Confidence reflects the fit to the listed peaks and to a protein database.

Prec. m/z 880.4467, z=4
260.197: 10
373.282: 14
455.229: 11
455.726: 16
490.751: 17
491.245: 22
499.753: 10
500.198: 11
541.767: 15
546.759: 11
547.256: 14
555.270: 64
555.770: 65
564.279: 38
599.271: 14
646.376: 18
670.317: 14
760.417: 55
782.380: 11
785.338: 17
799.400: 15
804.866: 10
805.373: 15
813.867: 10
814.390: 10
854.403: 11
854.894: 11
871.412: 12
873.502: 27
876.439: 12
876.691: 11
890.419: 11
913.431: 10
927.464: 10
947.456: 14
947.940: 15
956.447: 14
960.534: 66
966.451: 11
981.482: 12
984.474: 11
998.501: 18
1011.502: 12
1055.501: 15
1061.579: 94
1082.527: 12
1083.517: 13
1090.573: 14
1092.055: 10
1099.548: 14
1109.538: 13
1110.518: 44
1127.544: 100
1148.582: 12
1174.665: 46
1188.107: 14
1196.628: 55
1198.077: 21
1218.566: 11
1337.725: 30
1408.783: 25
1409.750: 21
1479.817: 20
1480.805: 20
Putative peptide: QKQREEQAEPDGTEVADKAAYLTSLNSADLLK
Posterior probability: 99%
Precursor mass error: +1.2 ppm; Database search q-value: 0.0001; Protein: Myosin-4 (Myh4, Q5SX39); Location: 369-400; Taxon: Mus musculus; Residues the ladder does not order: Q1-E6, P10-D11, G12-E14, V15-D17, S27-D29, L31-K32
Peak annotations: 260.20 is y2, 373.28 is y3, 646.38 is y6, 760.42 is y7, 873.50 is y8, 960.53 is y9, 1061.58 is y10, 1174.67 is y11, 1337.73 is y12, 1408.78 is y13, 1479.82 is y14, 1090.57 is y21 2+, 1196.63 is y23 2+, 799.40 is b6, 927.46 is b7, 998.50 is b8, 499.75 is b8 2+, 1127.54 is b9, 564.28 is b9 2+, 670.32 is b11 2+, 813.87 is b14 2+, 956.45 is b17 2+, 782.38 is b21 3+, 1188.11 is y23-NH3 2+, 455.23 is b7-H2O 2+, 455.73 is b7-NH3 2+, 981.48 is b8-NH3, 490.75 is b8-H2O 2+, 491.25 is b8-NH3 2+, 1109.54 is b9-H2O, 1110.52 is b9-NH3, 555.27 is b9-H2O 2+, 555.77 is b9-NH3 2+, 804.87 is b14-H2O 2+, 805.37 is b14-NH3 2+, 854.40 is b15-H2O 2+, 854.89 is b15-NH3 2+, 890.42 is b16-NH3 2+, 947.94 is b17-NH3 2+, 1082.53 is b20-H2O 2+, 1099.55 is a9, 500.20 is PDGTE internal, 599.27 is PDGTEV internal

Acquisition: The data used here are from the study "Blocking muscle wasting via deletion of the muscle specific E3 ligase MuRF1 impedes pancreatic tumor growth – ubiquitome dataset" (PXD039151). The sample material stems from Mus musculus. The sample: material: tibialis anterior muscle (pooled); extract: diGly (K-ε-GG) ubiquitin remnant peptide enrichment. Protein cleavage by trypsin. Peptides were fragmented with HCD and the spectra were recorded on Orbitrap Fusion Lumos.